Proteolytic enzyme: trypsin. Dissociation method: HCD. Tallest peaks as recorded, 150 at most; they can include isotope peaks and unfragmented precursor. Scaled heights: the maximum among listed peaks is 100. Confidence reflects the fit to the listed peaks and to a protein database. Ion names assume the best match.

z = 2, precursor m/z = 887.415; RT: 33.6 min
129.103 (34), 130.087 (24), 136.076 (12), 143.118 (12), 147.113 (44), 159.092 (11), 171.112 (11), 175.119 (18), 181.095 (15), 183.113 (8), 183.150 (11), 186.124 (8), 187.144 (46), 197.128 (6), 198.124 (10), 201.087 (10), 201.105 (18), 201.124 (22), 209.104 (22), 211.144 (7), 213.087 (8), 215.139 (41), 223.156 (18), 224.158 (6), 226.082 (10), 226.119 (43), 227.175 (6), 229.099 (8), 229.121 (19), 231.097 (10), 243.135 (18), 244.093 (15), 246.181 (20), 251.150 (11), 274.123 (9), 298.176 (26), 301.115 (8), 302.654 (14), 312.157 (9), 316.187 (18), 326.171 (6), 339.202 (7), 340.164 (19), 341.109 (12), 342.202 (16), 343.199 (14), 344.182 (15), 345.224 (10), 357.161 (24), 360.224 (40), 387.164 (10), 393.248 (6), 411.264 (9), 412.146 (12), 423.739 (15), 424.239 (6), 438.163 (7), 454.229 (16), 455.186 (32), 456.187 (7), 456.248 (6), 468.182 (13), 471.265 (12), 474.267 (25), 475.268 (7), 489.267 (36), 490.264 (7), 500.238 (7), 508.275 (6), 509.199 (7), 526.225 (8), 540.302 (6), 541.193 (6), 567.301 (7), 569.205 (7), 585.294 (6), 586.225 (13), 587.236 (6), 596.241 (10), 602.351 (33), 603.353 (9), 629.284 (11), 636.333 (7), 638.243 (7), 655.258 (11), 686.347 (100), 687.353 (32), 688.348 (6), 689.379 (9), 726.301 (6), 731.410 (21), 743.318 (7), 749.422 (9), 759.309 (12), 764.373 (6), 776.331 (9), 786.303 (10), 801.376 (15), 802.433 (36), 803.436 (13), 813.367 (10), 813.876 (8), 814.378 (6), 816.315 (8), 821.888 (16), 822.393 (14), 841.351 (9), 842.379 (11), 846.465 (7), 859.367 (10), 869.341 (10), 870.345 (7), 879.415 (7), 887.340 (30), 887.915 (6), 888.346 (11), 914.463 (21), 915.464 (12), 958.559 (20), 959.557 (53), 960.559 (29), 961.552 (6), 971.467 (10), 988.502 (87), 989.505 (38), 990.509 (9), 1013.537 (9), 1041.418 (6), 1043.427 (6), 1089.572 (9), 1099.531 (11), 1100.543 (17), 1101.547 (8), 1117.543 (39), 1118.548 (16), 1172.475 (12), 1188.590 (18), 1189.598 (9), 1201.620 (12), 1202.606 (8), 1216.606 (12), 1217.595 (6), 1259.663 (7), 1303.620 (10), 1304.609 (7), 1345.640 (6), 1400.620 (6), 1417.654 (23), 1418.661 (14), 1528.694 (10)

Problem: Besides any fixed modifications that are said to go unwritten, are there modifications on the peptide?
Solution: No, there is none to report.

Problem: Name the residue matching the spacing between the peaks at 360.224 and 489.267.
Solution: They sit 129.043 apart, and that matches glutamate (E) (residue mass 129.043).

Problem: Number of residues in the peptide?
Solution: Length: 15 residues.

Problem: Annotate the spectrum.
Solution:
ion	m/z
y8	988.502
y1	147.113
y3	360.224
y9	1117.543
y8 isotope	989.505
y4	489.267
y7	802.433
y1-H2O	129.103
y5	602.351
int PQND	455.186
b3	357.161
y1-NH3	130.087
y12	1417.654
y2	246.181
int PQN	340.164
y10	1188.590
a2	201.105
y9-NH3	1100.543
y9 isotope	1118.548
y14 2+	821.888
y12 isotope	1418.661
y14 2+ isotope	822.393
y3-NH3	343.199
y7 isotope	803.436
b5	586.225
b10	1172.475
y4-H2O	471.265
y9-H2O	1099.531
immonium W	159.092
y14-NH3 2+	813.367
int AEW	387.164
y13-NH3	1528.694
y11	1303.620
b7	786.303
y8-NH3	971.467
y5 isotope	603.353
y8 2nd isotope	990.509
y10 isotope	1189.598
b2	229.099
int PQNDA	526.225
int NDA	301.115
y14-NH3 2+ isotope	813.876
y9-NH3 isotope	1101.547
int PQND isotope	456.187
b5-NH3	569.205
b9	1043.427
y12-NH3	1400.620
y14-NH3 2+ 2nd isotope	814.378
int LENV	456.248

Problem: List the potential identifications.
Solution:
1. MPQNDAEWAELENVK (highly likely)